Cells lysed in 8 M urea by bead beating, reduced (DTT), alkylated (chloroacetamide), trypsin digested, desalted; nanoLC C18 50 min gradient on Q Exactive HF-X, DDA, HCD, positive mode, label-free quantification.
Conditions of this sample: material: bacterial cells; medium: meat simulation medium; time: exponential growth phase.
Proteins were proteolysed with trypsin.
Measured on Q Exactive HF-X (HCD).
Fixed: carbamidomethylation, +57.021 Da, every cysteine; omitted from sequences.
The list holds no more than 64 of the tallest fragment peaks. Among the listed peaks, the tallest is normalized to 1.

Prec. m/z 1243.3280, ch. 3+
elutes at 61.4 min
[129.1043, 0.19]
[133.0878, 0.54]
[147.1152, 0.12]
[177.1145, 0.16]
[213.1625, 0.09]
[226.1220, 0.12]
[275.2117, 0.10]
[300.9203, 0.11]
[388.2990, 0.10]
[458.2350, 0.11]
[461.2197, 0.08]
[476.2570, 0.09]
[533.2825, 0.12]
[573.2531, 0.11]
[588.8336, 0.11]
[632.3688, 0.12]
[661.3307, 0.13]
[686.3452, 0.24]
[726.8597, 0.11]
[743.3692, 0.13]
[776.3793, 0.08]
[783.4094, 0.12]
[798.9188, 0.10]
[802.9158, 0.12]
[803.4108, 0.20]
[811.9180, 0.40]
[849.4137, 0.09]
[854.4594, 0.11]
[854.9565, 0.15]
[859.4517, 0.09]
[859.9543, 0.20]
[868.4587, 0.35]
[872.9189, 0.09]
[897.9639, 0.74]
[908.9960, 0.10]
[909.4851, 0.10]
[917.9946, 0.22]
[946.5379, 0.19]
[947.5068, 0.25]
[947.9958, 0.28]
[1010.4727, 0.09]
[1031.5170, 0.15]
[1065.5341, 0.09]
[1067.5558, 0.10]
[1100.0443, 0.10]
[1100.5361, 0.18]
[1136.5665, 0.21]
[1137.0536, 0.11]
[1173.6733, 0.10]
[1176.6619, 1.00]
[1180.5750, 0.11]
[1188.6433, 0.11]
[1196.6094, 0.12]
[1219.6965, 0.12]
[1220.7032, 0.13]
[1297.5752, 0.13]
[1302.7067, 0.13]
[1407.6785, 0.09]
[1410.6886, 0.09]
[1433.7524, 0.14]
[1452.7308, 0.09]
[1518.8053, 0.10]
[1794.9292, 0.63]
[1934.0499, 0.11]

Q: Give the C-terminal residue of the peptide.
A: Lysine, i.e. K.

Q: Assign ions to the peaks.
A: 129.1043 y1-18 | 147.1152 y1 | 213.1625 int. LV | 226.1220 b2-18 | 275.2117 y2 | 388.2990 y3 | 458.2350 b4 | 573.2531 b5 | 632.3688 y5 | 686.3452 b6 | 726.8597 b14^2+ | 743.3692 b7 | 783.4094 b15^2+ | 798.9188 y13^2+ | 802.9158 b16-18^2+ | 803.4108 b16-17^2+ | 811.9180 b16^2+ | 859.4517 b17-18^2+ | 859.9543 b17-17^2+ | 868.4587 b17^2+ | 897.9639 y15^2+ | 908.9960 b18-18^2+ | 909.4851 b18-17^2+ | 917.9946 b18^2+ | 946.5379 y8 | 947.5068 y16^2+ | 1067.5558 b10 | 1173.6733 y10 | 1196.6094 b11 | 1302.7067 y11 | 1433.7524 y12 | 1452.7308 b14 | 1794.9292 y15 | 1934.0499 b19

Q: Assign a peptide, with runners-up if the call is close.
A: DKVDDLGPNLEGAQLGLVVPTYMENINSIEDLKK
Confidence: high
Alternatives: n/a

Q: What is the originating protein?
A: Glycine/betaine ABC transporter (MX635_04555, A0AAW8R7I1, Carnobacterium divergens), residues 263 to 296; number of other genes with the same peptide: 1.

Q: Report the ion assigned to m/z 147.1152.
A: The peak at m/z 147.1152 is assigned to y1, which represents the last residue (K), charge 1+.

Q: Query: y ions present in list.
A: y1, y2, y3, y5, y8, y10, y11, y12, y13, y15 and y16.